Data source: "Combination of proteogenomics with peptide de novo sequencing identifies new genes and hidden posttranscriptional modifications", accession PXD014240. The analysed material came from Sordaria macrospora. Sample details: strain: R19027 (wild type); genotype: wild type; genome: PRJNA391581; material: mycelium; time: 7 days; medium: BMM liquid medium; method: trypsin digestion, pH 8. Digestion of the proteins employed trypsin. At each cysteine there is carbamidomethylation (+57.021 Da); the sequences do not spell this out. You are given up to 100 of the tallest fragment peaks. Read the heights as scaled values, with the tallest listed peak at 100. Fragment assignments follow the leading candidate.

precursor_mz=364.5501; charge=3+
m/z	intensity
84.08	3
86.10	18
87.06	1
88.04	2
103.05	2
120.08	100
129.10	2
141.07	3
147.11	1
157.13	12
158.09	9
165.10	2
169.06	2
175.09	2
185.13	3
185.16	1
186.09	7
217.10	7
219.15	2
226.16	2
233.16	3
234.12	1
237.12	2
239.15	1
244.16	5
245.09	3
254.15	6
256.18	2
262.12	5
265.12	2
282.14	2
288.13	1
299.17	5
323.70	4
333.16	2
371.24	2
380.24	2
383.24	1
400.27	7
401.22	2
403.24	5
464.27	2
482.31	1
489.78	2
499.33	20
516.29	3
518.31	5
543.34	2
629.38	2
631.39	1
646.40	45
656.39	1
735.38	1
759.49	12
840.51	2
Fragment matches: 147.11 = y1; 244.16 = y2; 400.27 = y3; 499.33 = y4; 646.40 = y5; 323.70 = y5^2+; 759.49 = y6; 380.24 = y6^2+; 262.12 = b2; 333.16 = b3; 129.10 = y1-H2O; 226.16 = y2-H2O; 383.24 = y3-NH3; 482.31 = y4-NH3; 629.38 = y5-NH3; 245.09 = b2-NH3; 234.12 = a2; 157.13 = int(AL-CO); 158.09 = int(NA-CO); 185.13 = int(AL); 186.09 = int(NA); 256.18 = int(VR); 299.17 = int(NAL); 403.24 = int(FVR); 84.08 = imm K-NH3; 86.10 = imm L/I; 87.06 = imm N; 120.08 = imm F
Match: FNALFVRPK (confidence 0.99)
Mods: none
Calculated mass: 1090.6287 Da
Bond coverage: 7 of 8
From protein: Dynein heavy chain, cytoplasmic (SMACR_00761, A0A8S9A2I0)
Protein's organism: Sordaria macrospora
Observed mass: 1090.628 Da